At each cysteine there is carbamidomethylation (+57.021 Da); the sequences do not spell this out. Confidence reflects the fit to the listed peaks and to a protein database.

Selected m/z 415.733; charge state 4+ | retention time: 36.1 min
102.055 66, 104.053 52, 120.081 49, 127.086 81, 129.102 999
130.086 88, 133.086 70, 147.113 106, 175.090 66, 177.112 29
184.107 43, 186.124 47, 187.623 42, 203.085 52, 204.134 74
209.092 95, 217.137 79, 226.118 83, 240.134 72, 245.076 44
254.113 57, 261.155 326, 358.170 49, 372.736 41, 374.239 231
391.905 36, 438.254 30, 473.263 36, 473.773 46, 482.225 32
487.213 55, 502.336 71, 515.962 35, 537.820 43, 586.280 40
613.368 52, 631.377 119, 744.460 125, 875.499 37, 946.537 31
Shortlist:
1) NKDEVKAMIEKLGGK | 99%
Modifications: none
Molecular formula: C71H126N20O23S
Monoisotopic mass: 1658.9025 Da
Bonds covered: 14 of 14
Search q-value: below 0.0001
Organism: Homo sapiens
Neutral mass: 1658.903 Da
Peak identities: 102.06 (imm(E)), 104.05 (imm(M)), 129.10 (y1-H2O), 130.09 (y1-NH3), 147.11 (y1), 175.09 (int AM-CO), 186.12 (y2-H2O), 187.62 (y4++), 203.09 (int AM), 204.13 (y2), 226.12 (b2-NH3), 245.08 (int DE), 261.16 (y3), 358.17 (b3), 372.74 (y7++), 374.24 (y4), 391.91 (y11+++), 438.25 (y8++), 473.26 (y13+++), 473.77 (y9++), 487.21 (b4), 502.34 (y5), 515.96 (y14+++), 537.82 (y10++), 586.28 (b5), 613.37 (y6-H2O), 631.38 (y6), 744.46 (y7), 875.50 (y8), 946.54 (y9)

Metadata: The analysed material came from Homo sapiens. Enzyme: trypsin. The measurements used Orbitrap Exploris 240 as the mass spectrometer and HCD for fragmentation.